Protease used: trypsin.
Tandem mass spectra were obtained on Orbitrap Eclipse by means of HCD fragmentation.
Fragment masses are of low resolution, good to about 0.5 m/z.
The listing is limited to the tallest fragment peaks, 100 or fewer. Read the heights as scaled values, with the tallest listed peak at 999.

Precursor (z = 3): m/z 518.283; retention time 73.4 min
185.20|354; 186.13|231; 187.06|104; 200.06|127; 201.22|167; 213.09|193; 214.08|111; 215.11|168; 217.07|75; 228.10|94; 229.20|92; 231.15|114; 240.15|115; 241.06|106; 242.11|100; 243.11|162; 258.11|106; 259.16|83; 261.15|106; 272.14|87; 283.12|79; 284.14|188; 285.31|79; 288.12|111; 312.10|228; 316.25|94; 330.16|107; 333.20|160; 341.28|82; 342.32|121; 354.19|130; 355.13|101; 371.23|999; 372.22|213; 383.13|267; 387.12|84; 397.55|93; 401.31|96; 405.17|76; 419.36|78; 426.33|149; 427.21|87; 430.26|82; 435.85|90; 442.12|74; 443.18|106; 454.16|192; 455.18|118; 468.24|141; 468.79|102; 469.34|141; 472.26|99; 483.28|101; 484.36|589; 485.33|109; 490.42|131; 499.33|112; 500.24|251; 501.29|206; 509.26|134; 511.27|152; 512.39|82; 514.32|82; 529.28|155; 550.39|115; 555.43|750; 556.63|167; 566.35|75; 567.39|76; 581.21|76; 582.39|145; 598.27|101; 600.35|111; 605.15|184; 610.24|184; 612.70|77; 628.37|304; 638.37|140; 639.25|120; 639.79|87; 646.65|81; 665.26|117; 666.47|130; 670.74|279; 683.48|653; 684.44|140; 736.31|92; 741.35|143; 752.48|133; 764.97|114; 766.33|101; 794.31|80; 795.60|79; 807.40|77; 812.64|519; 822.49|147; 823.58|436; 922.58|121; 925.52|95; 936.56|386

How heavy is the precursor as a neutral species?
By the relation M = (m/z − 1.00728) × 3, M is 1551.827 Da.

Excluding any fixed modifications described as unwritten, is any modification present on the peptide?
None.

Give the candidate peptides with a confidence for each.
EEAAAGVLEQAIPVR
Reliability: 0.99

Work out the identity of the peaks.
a2 = 231.15 | b3 = 330.16 | y3 or b8++ = 371.23 | b4 = 401.31 | b9++ = 435.85 | b5 = 472.26 | y4 = 484.36 | y4 iso1 = 485.33 | b6-H2O = 511.27 | b6 = 529.28 | y5 = 555.43 | y12++ = 612.70 | b7 = 628.37 | y6-NH3 = 666.47 | y6 = 683.48 | y6 iso1 = 684.44 | b8 = 741.35 | y7 = 812.64 | y8 = 925.52

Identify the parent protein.
Exosome complex component 10 (Exosc10, P56960), residues 756 to 770.

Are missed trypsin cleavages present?
Zero.

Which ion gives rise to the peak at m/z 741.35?
Peak m/z 741.35 -> b8: the first 8 residues (EEAAAGVL), charge 1+.

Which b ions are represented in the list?
b3, b4, b5, b6, b7, b8 and b9.